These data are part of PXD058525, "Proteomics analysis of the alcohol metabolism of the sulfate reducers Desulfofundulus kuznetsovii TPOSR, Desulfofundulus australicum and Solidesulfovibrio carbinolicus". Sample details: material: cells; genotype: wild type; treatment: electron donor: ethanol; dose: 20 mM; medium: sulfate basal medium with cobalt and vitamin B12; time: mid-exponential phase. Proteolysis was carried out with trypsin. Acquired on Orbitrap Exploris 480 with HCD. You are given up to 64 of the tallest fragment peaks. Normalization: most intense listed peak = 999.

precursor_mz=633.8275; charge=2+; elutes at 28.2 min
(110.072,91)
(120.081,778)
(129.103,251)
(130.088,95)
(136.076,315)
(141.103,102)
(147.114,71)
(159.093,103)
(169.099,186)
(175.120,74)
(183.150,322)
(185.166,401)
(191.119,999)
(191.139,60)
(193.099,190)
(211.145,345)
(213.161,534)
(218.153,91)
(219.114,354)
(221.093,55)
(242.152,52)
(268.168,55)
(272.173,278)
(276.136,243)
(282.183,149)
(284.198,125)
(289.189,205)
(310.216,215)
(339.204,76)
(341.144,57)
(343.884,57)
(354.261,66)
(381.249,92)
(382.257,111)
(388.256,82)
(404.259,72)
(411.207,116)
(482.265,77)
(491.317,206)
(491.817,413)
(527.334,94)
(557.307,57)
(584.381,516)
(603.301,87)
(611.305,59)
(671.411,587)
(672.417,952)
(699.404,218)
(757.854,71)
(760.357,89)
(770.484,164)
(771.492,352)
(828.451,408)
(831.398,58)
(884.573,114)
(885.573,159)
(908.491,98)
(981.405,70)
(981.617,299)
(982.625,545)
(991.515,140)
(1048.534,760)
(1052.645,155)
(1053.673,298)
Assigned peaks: y(1) +K at 147.114, y(2) +A at 218.153, y(3) +A at 289.189, y(4) +V at 388.256, y(6) +PV at 584.381, y(7) +D at 699.404, y(8) +E at 828.451, y(9) +Y at 991.515, y(10) +G at 1048.534, b(2) +AF at 219.114, b(3) +G at 276.136, y(1)-H2O at 129.103, y(1)-NH3 at 130.088, a(2) at 191.119, int VAA at 242.152, immonium F at 120.081, immonium Y at 136.076
ID: AFGYEDPVVAAK
Certainty: 99%
PTMs: none
Molecular formula: C59H87N13O18
Theoretical neutral mass: 1265.6292 Da
Mass error: +8.9 ppm
Intensity explained: 38%
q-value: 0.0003
Specificity: one end was not made by the enzyme
Order not fixed by the main ion series: A1-F2, P7-V8